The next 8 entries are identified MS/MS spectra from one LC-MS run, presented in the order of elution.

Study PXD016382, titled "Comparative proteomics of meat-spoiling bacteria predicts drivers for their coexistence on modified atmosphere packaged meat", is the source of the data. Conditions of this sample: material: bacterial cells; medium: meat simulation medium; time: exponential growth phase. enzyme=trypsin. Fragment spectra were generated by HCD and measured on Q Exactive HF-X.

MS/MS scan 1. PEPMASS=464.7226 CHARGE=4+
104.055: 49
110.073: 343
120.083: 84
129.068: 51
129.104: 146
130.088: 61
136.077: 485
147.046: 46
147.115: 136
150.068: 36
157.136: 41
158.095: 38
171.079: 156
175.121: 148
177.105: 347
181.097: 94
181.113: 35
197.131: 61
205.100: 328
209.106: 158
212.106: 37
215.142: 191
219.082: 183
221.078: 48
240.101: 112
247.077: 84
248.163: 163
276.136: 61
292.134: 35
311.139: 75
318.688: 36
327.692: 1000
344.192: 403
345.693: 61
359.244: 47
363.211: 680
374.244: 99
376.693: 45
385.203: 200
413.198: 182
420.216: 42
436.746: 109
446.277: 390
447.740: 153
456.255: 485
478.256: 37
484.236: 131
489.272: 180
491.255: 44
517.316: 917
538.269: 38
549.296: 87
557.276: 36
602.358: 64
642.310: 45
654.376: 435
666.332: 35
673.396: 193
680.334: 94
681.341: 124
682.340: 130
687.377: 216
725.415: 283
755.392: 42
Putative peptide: YQGGNNAGHTIWHGDTK
Confidence in the match: good
Competing matches: none found
Peak assignments:
104.055: 49 = unknown
110.073: 343 = immonium H
120.083: 84 = unknown
129.068: 51 = unknown
129.104: 146 = y1-H2O
130.088: 61 = y1-NH3
136.077: 485 = immonium Y
147.046: 46 = unknown
147.115: 136 = y1
150.068: 36 = unknown
157.136: 41 = unknown
158.095: 38 = unknown
171.079: 156 = unknown
175.121: 148 = unknown
177.105: 347 = unknown
181.097: 94 = unknown
181.113: 35 = unknown
197.131: 61 = unknown
205.100: 328 = unknown
209.106: 158 = unknown
212.106: 37 = unknown
215.142: 191 = unknown
219.082: 183 = unknown
221.078: 48 = unknown
240.101: 112 = unknown
247.077: 84 = unknown
248.163: 163 = y2
276.136: 61 = unknown
292.134: 35 = b2
311.139: 75 = unknown
318.688: 36 = unknown
327.692: 1000 = unknown
344.192: 403 = unknown
345.693: 61 = unknown
359.244: 47 = unknown
363.211: 680 = unknown
374.244: 99 = unknown
376.693: 45 = unknown
385.203: 200 = unknown
413.198: 182 = unknown
420.216: 42 = y4
436.746: 109 = unknown
446.277: 390 = unknown
447.740: 153 = unknown
456.255: 485 = unknown
478.256: 37 = unknown
484.236: 131 = y13+++
489.272: 180 = unknown
491.255: 44 = unknown
517.316: 917 = unknown
538.269: 38 = unknown
549.296: 87 = unknown
557.276: 36 = y5
602.358: 64 = unknown
642.310: 45 = unknown
654.376: 435 = unknown
666.332: 35 = unknown
673.396: 193 = unknown
680.334: 94 = unknown
681.341: 124 = unknown
682.340: 130 = unknown
687.377: 216 = unknown
725.415: 283 = unknown
755.392: 42 = unknown
Probably mixed in: GFAHASALR, 2+, precursor 465.26. Ions: 175.121: y1, 205.100: b2, 276.136: b3, 359.244: y3, 413.198: b4, 446.277: y4, 517.316: y5, 642.310: b7, 654.376: y6, 725.415: y7, 755.392: b8

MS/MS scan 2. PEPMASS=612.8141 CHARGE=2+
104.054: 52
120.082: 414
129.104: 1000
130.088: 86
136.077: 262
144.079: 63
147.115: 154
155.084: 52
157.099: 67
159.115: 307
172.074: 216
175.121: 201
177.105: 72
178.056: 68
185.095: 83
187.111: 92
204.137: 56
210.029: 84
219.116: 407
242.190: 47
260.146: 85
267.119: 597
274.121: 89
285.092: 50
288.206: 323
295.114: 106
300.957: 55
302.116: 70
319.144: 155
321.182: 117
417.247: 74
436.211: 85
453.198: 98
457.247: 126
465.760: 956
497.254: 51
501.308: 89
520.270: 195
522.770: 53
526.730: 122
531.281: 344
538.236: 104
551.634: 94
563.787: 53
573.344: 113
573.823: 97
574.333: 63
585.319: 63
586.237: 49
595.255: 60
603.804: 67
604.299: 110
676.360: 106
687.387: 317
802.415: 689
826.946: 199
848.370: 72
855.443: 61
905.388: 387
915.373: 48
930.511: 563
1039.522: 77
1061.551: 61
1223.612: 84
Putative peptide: YMKDNGVEIR
Confidence in the match: firm
Competing matches: none found
Peak assignments:
104.054: 52 = immonium M
120.082: 414 = unknown
129.104: 1000 = internal GV-CO
130.088: 86 = unknown
136.077: 262 = immonium Y
144.079: 63 = unknown
147.115: 154 = unknown
155.084: 52 = unknown
157.099: 67 = internal GV
159.115: 307 = unknown
172.074: 216 = unknown
175.121: 201 = y1
177.105: 72 = unknown
178.056: 68 = unknown
185.095: 83 = unknown
187.111: 92 = unknown
204.137: 56 = unknown
210.029: 84 = unknown
219.116: 407 = unknown
242.190: 47 = unknown
260.146: 85 = internal MK
267.119: 597 = a2
274.121: 89 = unknown
285.092: 50 = unknown
288.206: 323 = y2
295.114: 106 = b2
300.957: 55 = unknown
302.116: 70 = unknown
319.144: 155 = unknown
321.182: 117 = unknown
417.247: 74 = y3
436.211: 85 = unknown
453.198: 98 = unknown
457.247: 126 = y8-NH3++
465.760: 956 = y8++
497.254: 51 = unknown
501.308: 89 = unknown
520.270: 195 = unknown
522.770: 53 = y9-NH3++
526.730: 122 = unknown
531.281: 344 = y9++
538.236: 104 = b4
551.634: 94 = unknown
563.787: 53 = unknown
573.344: 113 = y5
573.823: 97 = unknown
574.333: 63 = unknown
585.319: 63 = unknown
586.237: 49 = unknown
595.255: 60 = unknown
603.804: 67 = p-H2O++
604.299: 110 = p-NH3++
676.360: 106 = unknown
687.387: 317 = y6
802.415: 689 = y7
826.946: 199 = unknown
848.370: 72 = unknown
855.443: 61 = unknown
905.388: 387 = unknown
915.373: 48 = unknown
930.511: 563 = y8
1039.522: 77 = unknown
1061.551: 61 = y9
1223.612: 84 = unknown
Probably mixed in: NGFGGHAM[Oxidation]DSSK, 2+, precursor 612.27. Ions: 147.115: y1, 172.074: b2, 319.144: b3, 321.182: y3, 436.211: y4, 848.370: y8, 905.388: y9

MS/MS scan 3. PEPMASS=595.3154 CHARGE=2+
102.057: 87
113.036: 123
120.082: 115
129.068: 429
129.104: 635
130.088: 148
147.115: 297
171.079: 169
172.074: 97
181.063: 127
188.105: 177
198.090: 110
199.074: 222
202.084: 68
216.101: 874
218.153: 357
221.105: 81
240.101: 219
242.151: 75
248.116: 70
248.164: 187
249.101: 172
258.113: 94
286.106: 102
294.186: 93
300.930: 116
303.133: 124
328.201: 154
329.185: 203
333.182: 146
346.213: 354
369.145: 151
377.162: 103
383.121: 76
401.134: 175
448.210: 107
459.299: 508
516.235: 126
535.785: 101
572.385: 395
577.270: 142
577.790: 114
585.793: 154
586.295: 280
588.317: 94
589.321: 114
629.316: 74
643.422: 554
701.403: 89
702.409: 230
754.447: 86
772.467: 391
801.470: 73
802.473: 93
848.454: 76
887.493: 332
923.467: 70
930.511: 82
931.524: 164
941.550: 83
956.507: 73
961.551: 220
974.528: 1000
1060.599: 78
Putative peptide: TNSDEALLQAK
Confidence in the match: firm
Competing matches: none found
Peak assignments:
102.057: 87 = immonium E
113.036: 123 = unknown
120.082: 115 = unknown
129.068: 429 = unknown
129.104: 635 = y1-H2O
130.088: 148 = y1-NH3
147.115: 297 = y1
171.079: 169 = unknown
172.074: 97 = unknown
181.063: 127 = unknown
188.105: 177 = a2
198.090: 110 = b2-H2O
199.074: 222 = b2-NH3
202.084: 68 = internal NS
216.101: 874 = b2
218.153: 357 = y2
221.105: 81 = unknown
240.101: 219 = unknown
242.151: 75 = internal LQ
248.116: 70 = unknown
248.164: 187 = unknown
249.101: 172 = unknown
258.113: 94 = unknown
286.106: 102 = b3-NH3
294.186: 93 = unknown
300.930: 116 = unknown
303.133: 124 = b3
328.201: 154 = y3-H2O
329.185: 203 = y3-NH3
333.182: 146 = unknown
346.213: 354 = y3
369.145: 151 = unknown
377.162: 103 = unknown
383.121: 76 = unknown
401.134: 175 = b4-NH3
448.210: 107 = unknown
459.299: 508 = y4
516.235: 126 = unknown
535.785: 101 = y10-H2O++
572.385: 395 = y5
577.270: 142 = unknown
577.790: 114 = unknown
585.793: 154 = unknown
586.295: 280 = unknown
588.317: 94 = unknown
589.321: 114 = unknown
629.316: 74 = unknown
643.422: 554 = y6
701.403: 89 = unknown
702.409: 230 = unknown
754.447: 86 = unknown
772.467: 391 = y7
801.470: 73 = unknown
802.473: 93 = unknown
848.454: 76 = unknown
887.493: 332 = y8
923.467: 70 = unknown
930.511: 82 = unknown
931.524: 164 = unknown
941.550: 83 = unknown
956.507: 73 = unknown
961.551: 220 = unknown
974.528: 1000 = y9
1060.599: 78 = unknown

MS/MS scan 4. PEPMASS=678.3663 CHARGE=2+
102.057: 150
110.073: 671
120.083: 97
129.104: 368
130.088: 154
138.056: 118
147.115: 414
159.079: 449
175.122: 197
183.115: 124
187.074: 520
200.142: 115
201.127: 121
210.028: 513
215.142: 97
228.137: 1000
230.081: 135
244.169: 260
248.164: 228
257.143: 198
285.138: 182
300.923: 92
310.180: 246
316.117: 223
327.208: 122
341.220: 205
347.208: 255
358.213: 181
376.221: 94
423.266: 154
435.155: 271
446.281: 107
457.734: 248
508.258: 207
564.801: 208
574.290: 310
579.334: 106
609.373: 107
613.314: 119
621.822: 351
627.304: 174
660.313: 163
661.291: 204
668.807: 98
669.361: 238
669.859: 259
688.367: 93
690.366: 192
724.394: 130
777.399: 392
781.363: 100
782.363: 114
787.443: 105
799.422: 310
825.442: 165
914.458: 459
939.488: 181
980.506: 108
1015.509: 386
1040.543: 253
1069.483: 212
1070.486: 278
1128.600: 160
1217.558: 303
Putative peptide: INLTHSWQQTK
Confidence in the match: firm
Competing matches: none found
Peak assignments:
102.057: 150 = unknown
110.073: 671 = immonium H
120.083: 97 = unknown
129.104: 368 = y1-H2O
130.088: 154 = y1-NH3
138.056: 118 = unknown
147.115: 414 = y1
159.079: 449 = unknown
175.122: 197 = unknown
183.115: 124 = unknown
187.074: 520 = unknown
200.142: 115 = a2
201.127: 121 = unknown
210.028: 513 = unknown
215.142: 97 = internal LT
228.137: 1000 = b2
230.081: 135 = unknown
244.169: 260 = unknown
248.164: 228 = y2
257.143: 198 = unknown
285.138: 182 = unknown
300.923: 92 = unknown
310.180: 246 = unknown
316.117: 223 = unknown
327.208: 122 = unknown
341.220: 205 = b3
347.208: 255 = unknown
358.213: 181 = y3-H2O
376.221: 94 = y3
423.266: 154 = unknown
435.155: 271 = unknown
446.281: 107 = unknown
457.734: 248 = y7++
508.258: 207 = y8++
564.801: 208 = y9++
574.290: 310 = unknown
579.334: 106 = b5
609.373: 107 = unknown
613.314: 119 = y10-NH3++
621.822: 351 = y10++
627.304: 174 = unknown
660.313: 163 = unknown
661.291: 204 = unknown
668.807: 98 = unknown
669.361: 238 = p-H2O++
669.859: 259 = p-NH3++
688.367: 93 = unknown
690.366: 192 = y5
724.394: 130 = unknown
777.399: 392 = y6
781.363: 100 = unknown
782.363: 114 = unknown
787.443: 105 = unknown
799.422: 310 = unknown
825.442: 165 = unknown
914.458: 459 = y7
939.488: 181 = unknown
980.506: 108 = b8
1015.509: 386 = y8
1040.543: 253 = unknown
1069.483: 212 = unknown
1070.486: 278 = unknown
1128.600: 160 = y9
1217.558: 303 = unknown

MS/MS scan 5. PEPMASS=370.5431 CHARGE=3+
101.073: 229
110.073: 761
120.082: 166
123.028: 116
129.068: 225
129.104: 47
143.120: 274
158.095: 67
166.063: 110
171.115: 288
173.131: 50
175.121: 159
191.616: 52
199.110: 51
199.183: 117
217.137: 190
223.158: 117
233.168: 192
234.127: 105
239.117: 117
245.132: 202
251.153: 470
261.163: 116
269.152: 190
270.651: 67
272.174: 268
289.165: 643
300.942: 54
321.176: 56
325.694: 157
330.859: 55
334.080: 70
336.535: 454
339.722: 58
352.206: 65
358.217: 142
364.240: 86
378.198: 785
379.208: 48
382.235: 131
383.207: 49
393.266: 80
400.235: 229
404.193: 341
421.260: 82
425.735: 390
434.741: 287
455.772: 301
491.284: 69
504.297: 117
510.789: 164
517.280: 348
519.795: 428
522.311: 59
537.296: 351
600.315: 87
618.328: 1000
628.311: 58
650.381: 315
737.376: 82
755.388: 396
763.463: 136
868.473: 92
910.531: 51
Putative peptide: AGILHTIDGGR
Confidence in the match: good
Competing matches: none found
Peak assignments:
101.073: 229 = a2
110.073: 761 = immonium H
120.082: 166 = unknown
123.028: 116 = unknown
129.068: 225 = b2
129.104: 47 = unknown
143.120: 274 = internal GI-CO
158.095: 67 = y1-NH3
166.063: 110 = unknown
171.115: 288 = internal GI
173.131: 50 = unknown
175.121: 159 = y1
191.616: 52 = unknown
199.110: 51 = unknown
199.183: 117 = unknown
217.137: 190 = unknown
223.158: 117 = internal LH-CO
233.168: 192 = unknown
234.127: 105 = unknown
239.117: 117 = internal HT
245.132: 202 = unknown
251.153: 470 = internal LH
261.163: 116 = unknown
269.152: 190 = unknown
270.651: 67 = unknown
272.174: 268 = unknown
289.165: 643 = y3
300.942: 54 = unknown
321.176: 56 = unknown
325.694: 157 = unknown
330.859: 55 = unknown
334.080: 70 = unknown
336.535: 454 = unknown
339.722: 58 = unknown
352.206: 65 = unknown
358.217: 142 = unknown
364.240: 86 = internal ILH
378.198: 785 = y7++
379.208: 48 = unknown
382.235: 131 = unknown
383.207: 49 = unknown
393.266: 80 = unknown
400.235: 229 = unknown
404.193: 341 = y4
421.260: 82 = internal GILH
425.735: 390 = y8-H2O++
434.741: 287 = y8++
455.772: 301 = unknown
491.284: 69 = y9++
504.297: 117 = unknown
510.789: 164 = y10-H2O++
517.280: 348 = y5
519.795: 428 = y10++
522.311: 59 = unknown
537.296: 351 = unknown
600.315: 87 = y6-H2O
618.328: 1000 = y6
628.311: 58 = unknown
650.381: 315 = unknown
737.376: 82 = y7-H2O
755.388: 396 = y7
763.463: 136 = unknown
868.473: 92 = y8
910.531: 51 = unknown
Probably mixed in: TPFIIHQPR, 3+, precursor 370.22. Ions: 199.110: b2, 272.174: y2, 400.235: y3, 537.296: y4, 650.381: y5, 763.463: y6, 910.531: y7

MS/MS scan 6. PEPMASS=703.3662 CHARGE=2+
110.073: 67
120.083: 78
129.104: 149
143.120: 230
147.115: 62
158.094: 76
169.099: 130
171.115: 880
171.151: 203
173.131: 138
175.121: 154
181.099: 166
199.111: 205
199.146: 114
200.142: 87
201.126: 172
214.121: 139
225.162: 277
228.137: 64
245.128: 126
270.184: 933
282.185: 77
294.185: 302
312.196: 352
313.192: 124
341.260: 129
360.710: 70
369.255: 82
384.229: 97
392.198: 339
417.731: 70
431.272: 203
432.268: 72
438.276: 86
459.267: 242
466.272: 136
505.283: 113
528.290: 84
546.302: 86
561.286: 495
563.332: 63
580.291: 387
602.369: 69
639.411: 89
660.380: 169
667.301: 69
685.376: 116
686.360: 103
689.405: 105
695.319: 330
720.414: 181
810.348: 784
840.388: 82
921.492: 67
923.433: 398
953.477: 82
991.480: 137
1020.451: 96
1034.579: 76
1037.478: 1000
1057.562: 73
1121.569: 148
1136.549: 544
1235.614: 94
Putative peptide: VAVVNLDDGGQYR
Confidence in the match: firm
Competing matches: none found
Peak assignments:
110.073: 67 = unknown
120.083: 78 = unknown
129.104: 149 = unknown
143.120: 230 = a2
147.115: 62 = unknown
158.094: 76 = y1-NH3
169.099: 130 = unknown
171.115: 880 = b2
171.151: 203 = internal VV-CO
173.131: 138 = unknown
175.121: 154 = y1
181.099: 166 = unknown
199.111: 205 = unknown
199.146: 114 = internal VV
200.142: 87 = internal NL-CO
201.126: 172 = unknown
214.121: 139 = internal VN
225.162: 277 = unknown
228.137: 64 = internal NL
245.128: 126 = unknown
270.184: 933 = b3
282.185: 77 = unknown
294.185: 302 = unknown
312.196: 352 = unknown
313.192: 124 = internal VVN
341.260: 129 = a4
360.710: 70 = unknown
369.255: 82 = b4
384.229: 97 = internal AVVN
392.198: 339 = unknown
417.731: 70 = unknown
431.272: 203 = unknown
432.268: 72 = unknown
438.276: 86 = unknown
459.267: 242 = unknown
466.272: 136 = b5-NH3
505.283: 113 = unknown
528.290: 84 = unknown
546.302: 86 = unknown
561.286: 495 = unknown
563.332: 63 = unknown
580.291: 387 = y5
602.369: 69 = unknown
639.411: 89 = unknown
660.380: 169 = unknown
667.301: 69 = unknown
685.376: 116 = unknown
686.360: 103 = unknown
689.405: 105 = unknown
695.319: 330 = y6
720.414: 181 = unknown
810.348: 784 = y7
840.388: 82 = unknown
921.492: 67 = unknown
923.433: 398 = y8
953.477: 82 = unknown
991.480: 137 = unknown
1020.451: 96 = y9-NH3
1034.579: 76 = unknown
1037.478: 1000 = y9
1057.562: 73 = unknown
1121.569: 148 = unknown
1136.549: 544 = y10
1235.614: 94 = y11

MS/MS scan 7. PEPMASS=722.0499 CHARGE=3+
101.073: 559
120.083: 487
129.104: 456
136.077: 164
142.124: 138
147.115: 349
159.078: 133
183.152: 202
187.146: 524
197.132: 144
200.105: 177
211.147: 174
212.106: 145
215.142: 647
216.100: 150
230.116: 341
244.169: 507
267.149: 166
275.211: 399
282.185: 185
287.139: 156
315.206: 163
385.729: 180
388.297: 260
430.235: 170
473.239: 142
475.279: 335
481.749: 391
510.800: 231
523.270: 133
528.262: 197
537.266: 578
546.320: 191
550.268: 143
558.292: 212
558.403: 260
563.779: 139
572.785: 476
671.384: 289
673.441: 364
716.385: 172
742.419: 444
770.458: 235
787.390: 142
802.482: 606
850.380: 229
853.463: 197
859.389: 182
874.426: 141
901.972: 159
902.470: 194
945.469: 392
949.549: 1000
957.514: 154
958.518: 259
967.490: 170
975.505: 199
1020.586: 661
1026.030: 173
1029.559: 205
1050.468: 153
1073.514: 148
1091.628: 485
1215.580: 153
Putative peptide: LTEDKAESAQAAFEDAVIKK
Confidence in the match: firm
Competing matches: none found
Peak assignments:
101.073: 559 = immonium Q
120.083: 487 = immonium F
129.104: 456 = y1-H2O
136.077: 164 = unknown
142.124: 138 = unknown
147.115: 349 = y1
159.078: 133 = internal SA
183.152: 202 = unknown
187.146: 524 = a2
197.132: 144 = b2-H2O
200.105: 177 = internal AQ
211.147: 174 = unknown
212.106: 145 = unknown
215.142: 647 = b2
216.100: 150 = unknown
230.116: 341 = unknown
244.169: 507 = unknown
267.149: 166 = unknown
275.211: 399 = y2
282.185: 185 = unknown
287.139: 156 = internal SAQ
315.206: 163 = unknown
385.729: 180 = unknown
388.297: 260 = y3
430.235: 170 = unknown
473.239: 142 = b9++
475.279: 335 = y8++
481.749: 391 = unknown
510.800: 231 = y9++
523.270: 133 = unknown
528.262: 197 = b10-H2O++
537.266: 578 = b10++
546.320: 191 = y10++
550.268: 143 = unknown
558.292: 212 = unknown
558.403: 260 = y5
563.779: 139 = b11-H2O++
572.785: 476 = b11++
671.384: 289 = unknown
673.441: 364 = y6
716.385: 172 = p-NH3+++
742.419: 444 = unknown
770.458: 235 = unknown
787.390: 142 = b7
802.482: 606 = y7
850.380: 229 = unknown
853.463: 197 = y16++
859.389: 182 = unknown
874.426: 141 = b8
901.972: 159 = y17-H2O++
902.470: 194 = y17-NH3++
945.469: 392 = b9
949.549: 1000 = y8
957.514: 154 = unknown
958.518: 259 = unknown
967.490: 170 = unknown
975.505: 199 = y18++
1020.586: 661 = y9
1026.030: 173 = y19++
1029.559: 205 = unknown
1050.468: 153 = unknown
1073.514: 148 = b10
1091.628: 485 = y10
1215.580: 153 = unknown
Probably mixed in: AGTMTTVHAYTASQALQDAPK, 3+, precursor 721.37. Ions: 230.116: b3, 244.169: y2, 315.206: y3, 430.235: y4, 558.292: y5, 671.384: y6, 742.419: y7, 957.514: y9

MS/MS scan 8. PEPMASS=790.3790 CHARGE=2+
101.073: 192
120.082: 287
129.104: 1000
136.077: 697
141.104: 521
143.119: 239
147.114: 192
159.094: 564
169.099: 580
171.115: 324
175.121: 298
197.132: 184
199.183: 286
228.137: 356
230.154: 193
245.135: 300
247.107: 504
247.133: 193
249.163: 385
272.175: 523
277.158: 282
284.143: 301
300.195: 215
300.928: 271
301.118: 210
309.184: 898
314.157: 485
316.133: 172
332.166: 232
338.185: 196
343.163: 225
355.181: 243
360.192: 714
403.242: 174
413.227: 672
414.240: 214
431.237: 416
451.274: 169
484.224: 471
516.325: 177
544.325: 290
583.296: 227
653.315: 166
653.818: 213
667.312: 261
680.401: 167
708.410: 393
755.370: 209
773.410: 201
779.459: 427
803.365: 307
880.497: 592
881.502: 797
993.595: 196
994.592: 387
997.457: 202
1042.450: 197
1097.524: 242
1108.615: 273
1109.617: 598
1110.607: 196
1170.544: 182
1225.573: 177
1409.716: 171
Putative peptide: APWEVNDETKYID
Confidence in the match: firm
Competing matches: none found
Peak assignments:
101.073: 192 = unknown
120.082: 287 = unknown
129.104: 1000 = unknown
136.077: 697 = immonium Y
141.104: 521 = a2
143.119: 239 = unknown
147.114: 192 = unknown
159.094: 564 = immonium W
169.099: 580 = b2
171.115: 324 = unknown
175.121: 298 = unknown
197.132: 184 = unknown
199.183: 286 = unknown
228.137: 356 = unknown
230.154: 193 = unknown
245.135: 300 = unknown
247.107: 504 = unknown
247.133: 193 = y2
249.163: 385 = unknown
272.175: 523 = unknown
277.158: 282 = unknown
284.143: 301 = unknown
300.195: 215 = unknown
300.928: 271 = unknown
301.118: 210 = unknown
309.184: 898 = unknown
314.157: 485 = unknown
316.133: 172 = unknown
332.166: 232 = unknown
338.185: 196 = unknown
343.163: 225 = unknown
355.181: 243 = b3
360.192: 714 = unknown
403.242: 174 = unknown
413.227: 672 = unknown
414.240: 214 = unknown
431.237: 416 = unknown
451.274: 169 = unknown
484.224: 471 = b4
516.325: 177 = unknown
544.325: 290 = unknown
583.296: 227 = b5
653.315: 166 = unknown
653.818: 213 = unknown
667.312: 261 = b11++
680.401: 167 = unknown
708.410: 393 = unknown
755.370: 209 = unknown
773.410: 201 = unknown
779.459: 427 = unknown
803.365: 307 = unknown
880.497: 592 = unknown
881.502: 797 = unknown
993.595: 196 = unknown
994.592: 387 = unknown
997.457: 202 = y8
1042.450: 197 = b9
1097.524: 242 = unknown
1108.615: 273 = unknown
1109.617: 598 = unknown
1110.607: 196 = unknown
1170.544: 182 = b10
1225.573: 177 = y10
1409.716: 171 = unknown
Probably mixed in: VADGQDLTAGSIIYR, 2+, precursor 789.91. Ions: 171.115: b2, 175.121: y1, 338.185: y2, 343.163: b4, 451.274: y3, 708.410: y6, 880.497: y8, 1108.615: y10